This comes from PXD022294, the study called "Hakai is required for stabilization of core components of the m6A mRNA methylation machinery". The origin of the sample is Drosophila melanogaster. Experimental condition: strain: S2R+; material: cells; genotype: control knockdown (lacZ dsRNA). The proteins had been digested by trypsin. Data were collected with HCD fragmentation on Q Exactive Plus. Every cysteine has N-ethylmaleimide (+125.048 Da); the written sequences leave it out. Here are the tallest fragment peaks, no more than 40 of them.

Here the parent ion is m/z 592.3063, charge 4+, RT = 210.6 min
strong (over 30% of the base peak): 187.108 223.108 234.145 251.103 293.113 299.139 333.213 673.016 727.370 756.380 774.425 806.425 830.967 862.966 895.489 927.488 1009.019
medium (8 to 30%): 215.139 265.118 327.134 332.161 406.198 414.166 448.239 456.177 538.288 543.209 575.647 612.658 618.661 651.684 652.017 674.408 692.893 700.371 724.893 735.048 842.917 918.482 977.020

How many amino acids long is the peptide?
Residues: 19.

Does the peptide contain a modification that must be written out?
Yes, namely oxidation on M8.

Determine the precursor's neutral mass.
2365.196 Da, found by subtracting 1.00728 from the m/z and multiplying the difference by 4.

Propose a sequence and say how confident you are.
1. VSYYEIYM[+15.9949]DKIRDLLDVSK (confidence 99%)

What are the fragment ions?
187.11: b2; 223.11: int(SY-CO); 234.15: y2; 251.10: int(SY); 265.12: int(YE-CO); 293.11: int(YE); 299.14: int(YY-CO); 327.13: int(YY); 332.16: b3-H2O; 333.21: y3; 406.20: int(YEI); 414.17: int(SYY); 448.24: y4; 456.18: int(YYE); 543.21: int(SYYE); 575.65: y14³⁺; 618.66: y15³⁺; 673.02: y16³⁺; 674.41: y6; 692.89: y12-CH4SO²⁺; 724.89: y12²⁺; 727.37: y17³⁺; 756.38: y18³⁺; 774.43: y13-CH4SO²⁺; 806.43: y13²⁺; 830.97: y14-CH4SO²⁺; 862.97: y14²⁺; 895.49: y15-CH4SO²⁺; 918.48: y15-H2O²⁺; 927.49: y15²⁺; 977.02: y16-CH4SO²⁺; 1009.02: y16²⁺

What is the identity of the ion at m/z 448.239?
The peak at m/z 448.239 comes from y4, that is, the last 4 residues (DVSK), charge 1+.

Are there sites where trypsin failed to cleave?
Missed cleavage count: 2; located after K10 and R12.